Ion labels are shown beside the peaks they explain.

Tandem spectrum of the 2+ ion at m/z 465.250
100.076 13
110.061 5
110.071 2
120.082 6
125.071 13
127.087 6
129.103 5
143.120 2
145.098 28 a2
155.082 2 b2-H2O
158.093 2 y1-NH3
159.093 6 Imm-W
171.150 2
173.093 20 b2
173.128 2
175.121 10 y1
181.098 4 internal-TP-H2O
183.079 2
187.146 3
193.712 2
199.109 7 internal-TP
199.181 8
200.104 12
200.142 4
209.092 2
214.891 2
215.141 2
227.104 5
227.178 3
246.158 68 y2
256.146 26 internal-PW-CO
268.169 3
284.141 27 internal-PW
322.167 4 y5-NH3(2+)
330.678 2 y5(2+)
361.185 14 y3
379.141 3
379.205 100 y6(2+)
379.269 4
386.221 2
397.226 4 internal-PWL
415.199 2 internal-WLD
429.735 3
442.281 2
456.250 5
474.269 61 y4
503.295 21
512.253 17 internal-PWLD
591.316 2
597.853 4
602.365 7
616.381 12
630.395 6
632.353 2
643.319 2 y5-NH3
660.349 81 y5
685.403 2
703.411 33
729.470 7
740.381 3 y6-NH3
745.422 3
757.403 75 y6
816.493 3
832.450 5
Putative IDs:
1) ATPWLDAR - 99%
Mods: none
Theoretical neutral mass: 928.4767 Da
Intensity explained: 71%
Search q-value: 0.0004
Protein: Glutamate--cysteine ligase (C3Y92_10885, A0A4P6I1N4)
Order not shown by the fragments: A1-T2
Another precursor seems to contribute: LLTVQSLR (2+, m/z 465.30): 227.18 is b2, 503.30 is y4, 602.37 is y5, 703.41 is y6, 816.49 is y7

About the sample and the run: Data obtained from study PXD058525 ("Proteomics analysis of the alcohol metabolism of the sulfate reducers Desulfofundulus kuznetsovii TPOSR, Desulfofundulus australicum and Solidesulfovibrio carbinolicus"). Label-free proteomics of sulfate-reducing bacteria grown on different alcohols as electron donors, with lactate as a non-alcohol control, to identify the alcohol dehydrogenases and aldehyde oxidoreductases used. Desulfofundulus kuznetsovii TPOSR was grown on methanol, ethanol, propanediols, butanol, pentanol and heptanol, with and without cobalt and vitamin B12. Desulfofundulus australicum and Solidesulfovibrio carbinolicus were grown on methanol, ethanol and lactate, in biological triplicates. Recorded for this sample: material: cells; genotype: wild type; treatment: electron donor: methanol; dose: 20 mM; medium: sulfate basal medium with cobalt and vitamin B12; time: mid-exponential phase. Proteins were proteolysed with trypsin. Instrument = Orbitrap Exploris 480; fragmentation = HCD.